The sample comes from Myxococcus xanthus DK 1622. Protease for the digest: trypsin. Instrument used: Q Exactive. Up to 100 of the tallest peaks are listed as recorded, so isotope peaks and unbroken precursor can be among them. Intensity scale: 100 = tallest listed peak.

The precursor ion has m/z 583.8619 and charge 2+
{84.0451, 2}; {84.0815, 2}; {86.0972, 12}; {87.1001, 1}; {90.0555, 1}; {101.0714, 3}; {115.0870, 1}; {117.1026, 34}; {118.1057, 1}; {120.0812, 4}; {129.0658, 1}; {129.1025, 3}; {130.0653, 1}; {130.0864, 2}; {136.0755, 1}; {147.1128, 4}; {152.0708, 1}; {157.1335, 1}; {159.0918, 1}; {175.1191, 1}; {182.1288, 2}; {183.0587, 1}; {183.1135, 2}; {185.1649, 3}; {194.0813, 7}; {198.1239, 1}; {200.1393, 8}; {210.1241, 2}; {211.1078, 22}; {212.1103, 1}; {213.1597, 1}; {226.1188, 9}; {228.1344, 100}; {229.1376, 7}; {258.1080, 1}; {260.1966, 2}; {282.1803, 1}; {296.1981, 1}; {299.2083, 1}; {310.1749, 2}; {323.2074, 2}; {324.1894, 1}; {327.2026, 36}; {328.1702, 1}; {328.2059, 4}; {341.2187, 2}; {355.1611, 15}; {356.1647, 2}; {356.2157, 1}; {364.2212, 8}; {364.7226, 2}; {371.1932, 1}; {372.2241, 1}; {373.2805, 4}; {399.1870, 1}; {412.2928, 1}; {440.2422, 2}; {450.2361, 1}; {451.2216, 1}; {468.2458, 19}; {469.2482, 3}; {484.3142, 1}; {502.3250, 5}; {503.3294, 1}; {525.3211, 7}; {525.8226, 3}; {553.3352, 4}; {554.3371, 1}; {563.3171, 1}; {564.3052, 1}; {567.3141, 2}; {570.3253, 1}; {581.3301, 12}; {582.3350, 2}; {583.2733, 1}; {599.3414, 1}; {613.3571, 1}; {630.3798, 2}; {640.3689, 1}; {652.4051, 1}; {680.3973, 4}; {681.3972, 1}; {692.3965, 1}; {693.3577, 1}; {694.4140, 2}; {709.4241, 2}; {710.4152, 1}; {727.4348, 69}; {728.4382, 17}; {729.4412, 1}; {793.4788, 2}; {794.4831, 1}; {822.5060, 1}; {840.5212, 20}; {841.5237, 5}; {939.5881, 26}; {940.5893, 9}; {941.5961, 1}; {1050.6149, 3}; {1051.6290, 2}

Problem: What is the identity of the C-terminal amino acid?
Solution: Lysine, K.

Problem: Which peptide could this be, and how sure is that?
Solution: VQVIPQELLK
Assignment confidence: very strong, 99%

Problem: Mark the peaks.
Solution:
147.1128,y1
260.1966,y2
373.2805,y3
502.3250,y4
630.3798,y5
727.4348,y6
364.2212,y6++
840.5212,y7
939.5881,y8
228.1344,b2
327.2026,b3
129.1025,y1-H2O
130.0864,y1-NH3
484.3142,y4-H2O
613.3571,y5-NH3
709.4241,y6-H2O
710.4152,y6-NH3
822.5060,y7-H2O
1050.6149,y9-NH3
525.3211,y9-H2O++
210.1241,b2-H2O
211.1078,b2-NH3
310.1749,b3-NH3
200.1393,a2
299.2083,a3
185.1649,int(VI-CO)
198.1239,int(PQ-CO)
213.1597,int(VI)
226.1188,int(PQ)
258.1080,int(QE)
341.2187,int(QVI)
355.1611,int(PQE)
356.2157,int(ELL)
371.1932,int(QEL)
468.2458,int(IPQE)
581.3301,int(PQELL)
84.0451,imm(E-H2O)
84.0815,imm(K-NH3)
86.0972,imm(L/I)
101.0714,imm(Q)
87.1001,imm(L/I) M+1
212.1103,b2-NH3 M+1
229.1376,b2 M+1
328.2059,b3 M+1
356.1647,int(PQE) M+1
364.7226,y6++ M+1
469.2482,int(IPQE) M+1
503.3294,y4 M+1
525.8226,y9-H2O++ M+1
582.3350,int(PQELL) M+1
728.4382,y6 M+1
729.4412,y6 M+2
841.5237,y7 M+1
940.5893,y8 M+1
941.5961,y8 M+2

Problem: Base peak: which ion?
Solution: m/z 228.1344 represents b2, namely the first 2 residues (VQ), charge 1+.

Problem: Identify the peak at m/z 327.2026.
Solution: At m/z 327.2026: b3, corresponding to the first 3 residues (VQV), charge 1+.